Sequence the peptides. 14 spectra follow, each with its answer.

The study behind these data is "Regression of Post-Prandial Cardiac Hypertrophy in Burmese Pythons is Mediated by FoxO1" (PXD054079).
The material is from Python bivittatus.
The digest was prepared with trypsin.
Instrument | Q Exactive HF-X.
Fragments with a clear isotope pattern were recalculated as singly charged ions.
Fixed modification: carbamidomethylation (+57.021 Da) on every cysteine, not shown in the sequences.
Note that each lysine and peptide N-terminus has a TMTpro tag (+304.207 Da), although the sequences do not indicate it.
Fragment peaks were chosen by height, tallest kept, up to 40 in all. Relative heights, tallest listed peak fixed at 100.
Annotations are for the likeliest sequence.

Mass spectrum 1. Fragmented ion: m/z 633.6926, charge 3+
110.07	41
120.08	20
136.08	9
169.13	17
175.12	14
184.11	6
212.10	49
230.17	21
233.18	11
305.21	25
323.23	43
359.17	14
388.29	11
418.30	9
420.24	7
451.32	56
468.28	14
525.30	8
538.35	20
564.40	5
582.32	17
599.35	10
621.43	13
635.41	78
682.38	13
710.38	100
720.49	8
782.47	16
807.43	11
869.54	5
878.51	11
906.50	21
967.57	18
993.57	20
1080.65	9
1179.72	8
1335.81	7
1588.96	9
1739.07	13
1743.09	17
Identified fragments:
451.32: y1
538.35: y2
635.41: y3
782.47: y4
993.57: y6
468.28: b1
525.30: b2
582.32: b3
710.38: b4
807.43: b5
906.50: b6
878.51: y5-18
682.38: a4
184.11: internal PN-28
212.10: internal PN
359.17: internal PNF
120.08: imm(F)
136.08: imm(Y)
305.21: whole tag
Candidate: YGGQPVPNFPSK, 0.99
Backbone bonds with an ion: 10 of 11
Measured neutral mass: 1898.056 Da

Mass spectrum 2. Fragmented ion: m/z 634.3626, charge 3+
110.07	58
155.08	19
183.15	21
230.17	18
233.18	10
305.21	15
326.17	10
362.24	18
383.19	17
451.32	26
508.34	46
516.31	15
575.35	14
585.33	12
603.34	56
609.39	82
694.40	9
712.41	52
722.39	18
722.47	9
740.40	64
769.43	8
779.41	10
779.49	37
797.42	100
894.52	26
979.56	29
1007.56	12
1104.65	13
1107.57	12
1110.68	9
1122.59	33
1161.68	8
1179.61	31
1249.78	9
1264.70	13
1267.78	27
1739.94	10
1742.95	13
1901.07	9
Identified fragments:
451.32: y1
508.34: y2
609.39: y3
722.47: y4
779.49: y5
894.52: y6
1104.65: y8
1161.68: y9
362.24: b1
516.31: b3
603.34: b4
740.40: b5
797.42: b6
1007.56: b8
1122.59: b9
1179.61: b10
585.33: b4-18
722.39: b5-18
779.41: b6-18
575.35: a4
712.41: a5
769.43: a6
979.56: a8
1901.07: parent
155.08: internal PG
326.17: internal PID
383.19: internal GPID
110.07: imm(H)
305.21: whole tag
Candidate: GPGSHGPIDGITGK, 0.99
Backbone bonds with an ion: 11 of 13
Measured neutral mass: 1900.066 Da

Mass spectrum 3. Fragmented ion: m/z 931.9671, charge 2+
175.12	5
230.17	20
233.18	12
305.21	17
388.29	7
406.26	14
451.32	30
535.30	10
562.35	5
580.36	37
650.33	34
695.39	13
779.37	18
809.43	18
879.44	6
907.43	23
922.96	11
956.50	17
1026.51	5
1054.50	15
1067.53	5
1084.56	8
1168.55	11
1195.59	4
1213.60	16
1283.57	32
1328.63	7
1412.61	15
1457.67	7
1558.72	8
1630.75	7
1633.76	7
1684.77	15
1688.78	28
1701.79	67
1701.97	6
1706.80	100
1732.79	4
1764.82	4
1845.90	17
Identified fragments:
451.32: y1
580.36: y2
695.39: y3
809.43: y4
956.50: y5
1084.56: y6
1213.60: y7
1328.63: y8
1457.67: y9
406.26: b1
535.30: b2
650.33: b3
779.37: b4
907.43: b5
1054.50: b6
1168.55: b7
1283.57: b8
1412.61: b9
562.35: y2-18
1067.53: y6-17
1195.59: y7-18
879.44: a5
1026.51: a6
922.96: parent-18(2+)
305.21: whole tag
Candidate: TEDEQFNDEK, 0.99
Backbone bonds with an ion: 9 of 9
Measured neutral mass: 1861.920 Da

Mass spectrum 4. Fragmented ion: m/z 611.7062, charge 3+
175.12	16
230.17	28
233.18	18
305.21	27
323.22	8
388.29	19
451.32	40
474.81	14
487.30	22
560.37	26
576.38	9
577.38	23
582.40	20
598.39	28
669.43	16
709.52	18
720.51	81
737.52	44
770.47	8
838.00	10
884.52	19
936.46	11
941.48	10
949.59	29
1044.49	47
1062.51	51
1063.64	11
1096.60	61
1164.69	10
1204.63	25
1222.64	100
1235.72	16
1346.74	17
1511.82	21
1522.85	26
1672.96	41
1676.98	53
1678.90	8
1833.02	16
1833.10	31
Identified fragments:
451.32: y1
598.39: y2
669.43: y3
770.47: y4
884.52: y5
1096.60: y7
737.52: b1
949.59: b3
1063.64: b4
1164.69: b5
1235.72: b6
709.52: a1
1833.10: parent
305.21: whole tag
Candidate: KPDNTAFK, 0.99
Backbone bonds with an ion: 6 of 7
Measured neutral mass: 1832.097 Da

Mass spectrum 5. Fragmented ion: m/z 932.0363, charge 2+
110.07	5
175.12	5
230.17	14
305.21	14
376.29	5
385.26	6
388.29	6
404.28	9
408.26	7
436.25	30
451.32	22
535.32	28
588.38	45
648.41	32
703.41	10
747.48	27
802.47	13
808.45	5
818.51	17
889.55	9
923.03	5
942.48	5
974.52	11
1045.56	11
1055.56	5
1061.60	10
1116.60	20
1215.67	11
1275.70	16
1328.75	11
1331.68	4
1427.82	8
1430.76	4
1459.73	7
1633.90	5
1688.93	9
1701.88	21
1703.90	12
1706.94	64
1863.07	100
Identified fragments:
451.32: y1
588.38: y2
703.41: y3
802.47: y4
974.52: y6
1045.56: y7
1116.60: y8
1215.67: y9
1328.75: y10
1427.82: y11
436.25: b1
535.32: b2
648.41: b3
747.48: b4
818.51: b5
889.55: b6
1061.60: b8
1275.70: b10
408.26: a1
923.03: parent-18(2+)
1863.07: parent
110.07: imm(H)
305.21: whole tag
Candidate: MVLVAAGDVDHK, 0.99
Backbone bonds with an ion: 10 of 11
Measured neutral mass: 1862.058 Da

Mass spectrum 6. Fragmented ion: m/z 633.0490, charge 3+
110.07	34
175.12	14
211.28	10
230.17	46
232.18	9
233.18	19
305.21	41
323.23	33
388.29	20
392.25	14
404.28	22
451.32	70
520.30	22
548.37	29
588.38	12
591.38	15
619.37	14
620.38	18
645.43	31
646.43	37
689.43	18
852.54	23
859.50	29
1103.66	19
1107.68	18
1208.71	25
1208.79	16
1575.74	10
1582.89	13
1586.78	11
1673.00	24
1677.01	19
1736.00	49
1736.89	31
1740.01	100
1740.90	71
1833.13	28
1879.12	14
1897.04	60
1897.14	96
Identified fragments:
451.32: y1
588.38: y2
689.43: y3
852.54: b2
1208.71: b5
1897.14: parent
110.07: imm(H)
305.21: whole tag
Candidate: KDLQDTHK, 0.99
Backbone bonds with an ion: 4 of 7
Measured neutral mass: 1896.125 Da

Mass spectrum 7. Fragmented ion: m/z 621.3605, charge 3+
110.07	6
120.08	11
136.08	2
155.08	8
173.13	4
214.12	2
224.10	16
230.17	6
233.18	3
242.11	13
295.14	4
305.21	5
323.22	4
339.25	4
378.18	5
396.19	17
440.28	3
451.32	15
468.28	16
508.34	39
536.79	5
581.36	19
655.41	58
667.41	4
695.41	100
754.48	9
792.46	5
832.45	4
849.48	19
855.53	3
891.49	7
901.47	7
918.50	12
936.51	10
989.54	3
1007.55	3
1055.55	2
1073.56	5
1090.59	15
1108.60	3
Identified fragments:
451.32: y1
508.34: y2
655.41: y3
754.48: y4
855.53: y5
468.28: b1
581.36: b2
695.41: b3
792.46: b4
849.48: b5
936.51: b6
1007.55: b7
1108.60: b8
832.45: b5-17
918.50: b6-18
989.54: b7-18
1090.59: b8-18
440.28: a1
667.41: a3
155.08: internal PG
224.10: internal PGS-18
242.11: internal PGS
120.08: imm(F)
136.08: imm(Y)
305.21: whole tag
Candidate: YINPGSATVFGK, 0.99
Backbone bonds with an ion: 11 of 11
Measured neutral mass: 1861.060 Da

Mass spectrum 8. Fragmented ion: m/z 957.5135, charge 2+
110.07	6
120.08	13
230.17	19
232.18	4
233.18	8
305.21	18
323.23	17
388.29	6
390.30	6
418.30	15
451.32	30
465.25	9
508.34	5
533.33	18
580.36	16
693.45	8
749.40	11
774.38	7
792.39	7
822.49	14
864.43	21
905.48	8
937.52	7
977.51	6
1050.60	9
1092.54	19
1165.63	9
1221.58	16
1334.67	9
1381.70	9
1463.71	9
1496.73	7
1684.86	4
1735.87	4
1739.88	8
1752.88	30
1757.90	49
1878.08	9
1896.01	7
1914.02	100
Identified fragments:
451.32: y1
580.36: y2
693.45: y3
822.49: y4
937.52: y5
1050.60: y6
1165.63: y7
1381.70: y9
1496.73: y10
418.30: b1
533.33: b2
749.40: b4
864.43: b5
977.51: b6
1092.54: b7
1221.58: b8
1334.67: b9
1463.71: b10
390.30: a1
1914.02: parent
305.21: whole tag
Candidate: LDTDDLDEIEK, 0.99
Backbone bonds with an ion: 9 of 10
Measured neutral mass: 1913.012 Da

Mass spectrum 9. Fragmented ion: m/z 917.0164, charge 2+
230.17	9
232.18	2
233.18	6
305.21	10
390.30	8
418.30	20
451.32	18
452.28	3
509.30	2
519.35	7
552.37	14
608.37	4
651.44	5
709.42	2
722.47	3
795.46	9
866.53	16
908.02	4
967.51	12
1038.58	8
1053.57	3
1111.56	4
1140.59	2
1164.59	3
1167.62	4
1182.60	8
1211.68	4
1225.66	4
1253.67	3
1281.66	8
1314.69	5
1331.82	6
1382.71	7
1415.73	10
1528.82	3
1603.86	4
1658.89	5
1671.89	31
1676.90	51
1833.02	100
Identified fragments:
451.32: y1
1053.57: y7
1225.66: y9
452.28: b1
509.30: b2
608.37: b3
709.42: b4
1140.59: b9
1253.67: b10
1382.71: b11
908.02: parent-18(2+)
1833.02: parent
305.21: whole tag
Candidate: FGVTAGSSELEK, 0.90
Backbone bonds with an ion: 8 of 11
Measured neutral mass: 1832.018 Da

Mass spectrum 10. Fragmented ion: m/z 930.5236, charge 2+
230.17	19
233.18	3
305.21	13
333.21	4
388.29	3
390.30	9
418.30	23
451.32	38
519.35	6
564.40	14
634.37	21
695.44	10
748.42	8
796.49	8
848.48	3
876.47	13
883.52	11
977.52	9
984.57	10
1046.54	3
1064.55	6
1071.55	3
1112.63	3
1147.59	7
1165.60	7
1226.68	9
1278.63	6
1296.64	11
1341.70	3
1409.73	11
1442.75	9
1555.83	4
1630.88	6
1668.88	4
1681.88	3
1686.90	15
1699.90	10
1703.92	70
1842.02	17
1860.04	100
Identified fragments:
451.32: y1
564.40: y2
695.44: y3
796.49: y4
883.52: y5
984.57: y6
1112.63: y7
1226.68: y8
1341.70: y9
1442.75: y10
418.30: b1
519.35: b2
634.37: b3
748.42: b4
876.47: b5
977.52: b6
1064.55: b7
1165.60: b8
1296.64: b9
1409.73: b10
1046.54: b7-18
1147.59: b8-18
1278.63: b9-18
390.30: a1
848.48: a5
1860.04: parent
305.21: whole tag
Candidate: LTDNQTSTMIK, 0.99
Backbone bonds with an ion: 10 of 10
Measured neutral mass: 1859.033 Da

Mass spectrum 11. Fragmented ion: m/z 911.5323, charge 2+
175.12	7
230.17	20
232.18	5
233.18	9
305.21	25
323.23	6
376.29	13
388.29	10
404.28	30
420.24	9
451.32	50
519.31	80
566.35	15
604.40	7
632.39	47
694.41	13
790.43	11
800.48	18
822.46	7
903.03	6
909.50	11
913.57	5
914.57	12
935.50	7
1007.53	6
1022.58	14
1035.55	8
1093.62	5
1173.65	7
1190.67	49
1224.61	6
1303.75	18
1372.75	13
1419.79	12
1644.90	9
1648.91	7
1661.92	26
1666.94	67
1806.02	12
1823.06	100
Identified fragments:
451.32: y1
566.35: y2
694.41: y3
822.46: y4
909.50: y5
1022.58: y6
1093.62: y7
1190.67: y8
1303.75: y9
404.28: b1
519.31: b2
632.39: b3
800.48: b5
913.57: b6
1173.65: y8-17
376.29: a1
604.40: a3
305.21: whole tag
Candidate: VDLPALSQQDK, 0.99
Backbone bonds with an ion: 10 of 10
Measured neutral mass: 1821.050 Da

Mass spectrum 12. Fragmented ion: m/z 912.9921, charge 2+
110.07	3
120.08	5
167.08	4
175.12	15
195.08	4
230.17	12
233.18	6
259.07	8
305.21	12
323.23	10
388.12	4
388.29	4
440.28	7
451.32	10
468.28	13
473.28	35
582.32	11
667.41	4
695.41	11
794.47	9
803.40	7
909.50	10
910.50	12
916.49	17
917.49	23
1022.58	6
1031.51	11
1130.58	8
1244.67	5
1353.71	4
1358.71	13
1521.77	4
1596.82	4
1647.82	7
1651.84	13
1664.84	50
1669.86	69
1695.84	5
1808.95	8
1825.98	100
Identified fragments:
175.12: y1
473.28: y4
803.40: y7
916.49: y8
1031.51: y9
1130.58: y10
468.28: b1
582.32: b2
695.41: b3
794.47: b4
909.50: b5
1022.58: b6
440.28: a1
667.41: a3
305.21: whole tag
Candidate: YNLVDISQDNALR, 0.99
Backbone bonds with an ion: 8 of 12
Measured neutral mass: 1823.970 Da

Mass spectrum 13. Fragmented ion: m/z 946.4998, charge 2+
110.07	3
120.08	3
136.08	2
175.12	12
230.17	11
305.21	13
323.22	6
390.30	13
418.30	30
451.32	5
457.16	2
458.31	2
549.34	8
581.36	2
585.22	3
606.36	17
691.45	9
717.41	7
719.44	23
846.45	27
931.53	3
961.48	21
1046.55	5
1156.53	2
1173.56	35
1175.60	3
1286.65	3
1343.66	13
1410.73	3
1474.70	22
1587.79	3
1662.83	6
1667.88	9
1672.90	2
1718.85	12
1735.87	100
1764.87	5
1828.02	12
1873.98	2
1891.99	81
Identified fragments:
175.12: y1
458.31: y4
717.41: y6
846.45: y7
961.48: y8
1173.56: y10
1286.65: y11
1343.66: y12
1474.70: y13
418.30: b1
549.34: b2
606.36: b3
719.44: b4
931.53: b6
1046.55: b7
1175.60: b8
1156.53: y10-17
390.30: a1
691.45: a4
1891.99: parent
457.16: internal PDDE
585.22: internal PDDEQ
305.21: whole tag
Candidate: IMGIPDDEQMGLLR, 0.99
Backbone bonds with an ion: 9 of 13
Measured neutral mass: 1890.985 Da

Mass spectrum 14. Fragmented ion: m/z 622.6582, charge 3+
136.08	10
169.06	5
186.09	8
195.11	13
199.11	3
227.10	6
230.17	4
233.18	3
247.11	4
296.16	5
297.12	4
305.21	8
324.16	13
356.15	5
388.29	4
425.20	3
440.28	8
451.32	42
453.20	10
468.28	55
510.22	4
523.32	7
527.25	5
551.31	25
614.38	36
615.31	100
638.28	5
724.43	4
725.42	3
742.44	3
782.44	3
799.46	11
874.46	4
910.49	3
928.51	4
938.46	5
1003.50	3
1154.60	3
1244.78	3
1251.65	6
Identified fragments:
451.32: y1
614.38: y2
742.44: y3
799.46: y4
928.51: y5
1154.60: y7
1251.65: y8
468.28: b1
615.31: b2
938.46: b5
724.43: y3-18
725.42: y3-17
782.44: y4-17
910.49: y5-18
551.31: b2-64
874.46: b5-64
1003.50: b6-64
440.28: a1
186.09: internal GQ
195.11: internal PP
199.11: internal PE-28
227.10: internal PE
324.16: internal PPE
356.15: internal PEE
453.20: internal PPEE
510.22: internal PPEEG
638.28: internal PPEEGQ
136.08: imm(Y)
305.21: whole tag
Candidate: YM[Oxidation]PPEEGQYK, 0.99
Backbone bonds with an ion: 8 of 9
Measured neutral mass: 1864.953 Da